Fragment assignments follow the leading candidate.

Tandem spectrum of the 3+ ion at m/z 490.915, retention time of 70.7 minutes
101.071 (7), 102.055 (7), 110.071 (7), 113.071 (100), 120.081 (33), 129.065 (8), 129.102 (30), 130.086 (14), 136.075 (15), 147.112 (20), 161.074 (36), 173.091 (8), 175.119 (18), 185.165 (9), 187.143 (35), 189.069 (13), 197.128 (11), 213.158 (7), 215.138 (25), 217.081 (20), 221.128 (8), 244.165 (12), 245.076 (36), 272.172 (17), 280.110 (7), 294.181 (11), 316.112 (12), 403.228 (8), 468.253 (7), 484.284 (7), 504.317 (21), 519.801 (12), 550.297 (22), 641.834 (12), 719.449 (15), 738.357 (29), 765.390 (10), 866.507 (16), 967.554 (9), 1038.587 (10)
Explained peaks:
y1 +K 147.112
y2 +F 294.181
y4 +PL 504.317
y6 +SK 719.449
y7 +F 866.507
y8 +T 967.554
y8++ 484.284
y9 +A 1038.587
y9++ 519.801
y11++ +DE 641.834
b2 +GM 189.069
y1-H2O 129.102
y1-NH3 130.086
a2 161.074
int. DEA 316.112
imm. E 102.055
imm. F 120.081
Hits:
1) GMDEATFSKPLFK - 99%
Elemental formula: C67H103N15O20S; Matched intensity: 39%; Protein match: NAD-dependent epimerase/dehydratase domain-containing protein (AXG93_3105s1010, A0A176WLD9); Organism: Marchantia polymorpha; Order not fixed by the main ion series: G1-M2, D3-E4, S8-K9, P10-L11

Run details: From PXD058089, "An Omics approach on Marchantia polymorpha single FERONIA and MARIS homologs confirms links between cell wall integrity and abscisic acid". The sample under study is from Marchantia polymorpha. Conditions of this sample: run type: fraction series; material: thallus with rhizoids; pooled conditions: Tak-1, Tak-2, Mpfer-1, Mpmri-1; extract: strong cation exchange fractionation; fraction: SCX fraction 8. Digestion was done with trypsin. These are HCD spectra acquired on Q Exactive Plus.